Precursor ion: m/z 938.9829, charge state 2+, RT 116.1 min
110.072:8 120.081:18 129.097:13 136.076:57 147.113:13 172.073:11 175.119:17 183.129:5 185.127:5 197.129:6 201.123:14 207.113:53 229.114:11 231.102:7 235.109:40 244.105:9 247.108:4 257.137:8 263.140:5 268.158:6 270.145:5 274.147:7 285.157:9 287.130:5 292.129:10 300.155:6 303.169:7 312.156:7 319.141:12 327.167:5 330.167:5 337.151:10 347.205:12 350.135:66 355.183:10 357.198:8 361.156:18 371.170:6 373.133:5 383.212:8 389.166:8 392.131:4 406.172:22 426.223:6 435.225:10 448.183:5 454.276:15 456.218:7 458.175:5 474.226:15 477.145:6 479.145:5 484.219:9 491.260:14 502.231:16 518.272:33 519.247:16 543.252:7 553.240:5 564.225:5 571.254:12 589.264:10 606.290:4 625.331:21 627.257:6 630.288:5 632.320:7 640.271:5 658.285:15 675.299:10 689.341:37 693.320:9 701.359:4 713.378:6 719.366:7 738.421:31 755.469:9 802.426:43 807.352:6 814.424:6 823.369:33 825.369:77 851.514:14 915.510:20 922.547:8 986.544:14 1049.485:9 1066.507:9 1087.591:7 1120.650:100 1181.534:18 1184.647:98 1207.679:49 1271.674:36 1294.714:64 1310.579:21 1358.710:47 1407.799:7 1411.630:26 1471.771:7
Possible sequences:
1. SFGNLSSPTAILGNPM[Oxidation]VR, probability 70%
2. SFGNLSSPTAILGNP[Oxidation]MVR, probability 25%
These differ only in where the modification sits.
Observed mass: 1875.951 Da
Explained peaks for the first candidate: 175.119 y1 | 518.272 y4 | 632.320 y5 | 689.341 y6 | 802.426 y7 | 915.510 y8 | 986.544 y9 | 1087.591 y10 | 1184.647 y11 | 1271.674 y12 | 1358.710 y13 | 235.109 b2 | 292.129 b3 | 406.172 b4 | 606.290 b6 | 693.320 b7 | 454.276 y4-CH4SO | 738.421 y7-CH4SO | 851.514 y8-CH4SO | 922.547 y9-CH4SO | 1120.650 y11-CH4SO | 1207.679 y12-CH4SO | 1294.714 y13-CH4SO | 1407.799 y14-CH4SO | 502.231 b5-NH3 | 589.264 b6-NH3 | 207.113 a2 | 270.145 internal-PTA | 285.157 internal-GNL | 319.141 internal-FGN | 120.081 imm F

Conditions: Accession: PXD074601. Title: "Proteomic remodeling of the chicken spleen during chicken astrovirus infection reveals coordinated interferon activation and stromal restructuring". The sample is from Gallus gallus. Conditions of this sample: strain: specific-pathogen-free White Leghorn; material: spleen; time: 4 days post-infection. Protease used: trypsin. These spectra were measured on Q Exactive.